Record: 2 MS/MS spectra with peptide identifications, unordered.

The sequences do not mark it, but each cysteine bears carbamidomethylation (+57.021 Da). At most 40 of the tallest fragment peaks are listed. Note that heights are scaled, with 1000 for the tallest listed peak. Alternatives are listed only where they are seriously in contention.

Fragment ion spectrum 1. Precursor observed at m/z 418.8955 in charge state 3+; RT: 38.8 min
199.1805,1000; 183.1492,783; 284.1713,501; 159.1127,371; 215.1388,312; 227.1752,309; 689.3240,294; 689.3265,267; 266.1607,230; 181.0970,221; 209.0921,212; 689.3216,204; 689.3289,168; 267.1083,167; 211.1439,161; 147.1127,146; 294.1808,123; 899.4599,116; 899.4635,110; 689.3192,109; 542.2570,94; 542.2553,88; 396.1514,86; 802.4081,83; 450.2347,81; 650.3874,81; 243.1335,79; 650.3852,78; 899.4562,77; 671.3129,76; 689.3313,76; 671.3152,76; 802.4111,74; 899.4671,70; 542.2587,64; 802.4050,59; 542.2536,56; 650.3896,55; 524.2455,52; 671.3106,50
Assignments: y1 +K (147.1127), y2 +H (284.1713), y4 +EE (542.2570), y5 +F (689.3265), y6 +I (802.4081), y7 +P (899.4635), y7++ (450.2347), b2 +LL (227.1752), y2-H2O (266.1607), y4-H2O (524.2455), y5-H2O (671.3152), a2 (199.1805), internal EEH (396.1514)
Best candidate: LLEPIFEEHK
Estimated confidence: firm, 99%

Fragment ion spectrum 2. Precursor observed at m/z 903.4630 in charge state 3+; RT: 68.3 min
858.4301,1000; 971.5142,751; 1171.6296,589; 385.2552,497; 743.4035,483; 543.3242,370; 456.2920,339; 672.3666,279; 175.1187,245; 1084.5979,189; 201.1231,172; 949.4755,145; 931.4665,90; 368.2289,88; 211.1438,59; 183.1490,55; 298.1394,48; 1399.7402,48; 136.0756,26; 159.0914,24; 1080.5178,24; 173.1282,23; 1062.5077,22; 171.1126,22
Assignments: y1 +R (175.1187), y3 +PL (385.2552), y4 +A (456.2920), y5 +S (543.3242), y6 +Q(+0.98) (672.3666), y7 +A (743.4035), y8 +D (858.4301), y9 +L (971.5142), y10 +L (1084.5979), y11 +S (1171.6296), y13 +DI (1399.7402), b2 +VA (171.1126), b9 (949.4755), b10 +M (1080.5178), y3-NH3 (368.2289), b9-H2O (931.4665), b10-H2O (1062.5077), internal SL-CO (173.1282), internal PL-CO (183.1490), internal SL (201.1231), internal PL (211.1438), imm Y (136.0756), imm W (159.0914)
Best candidate: VAGTWYSLAMAASDISLLDAQ(+0.98)SAPLR
Estimated confidence: firm, 99%

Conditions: Protein digestion was performed with trypsin. What were the spectra measured on? Q Exactive HF.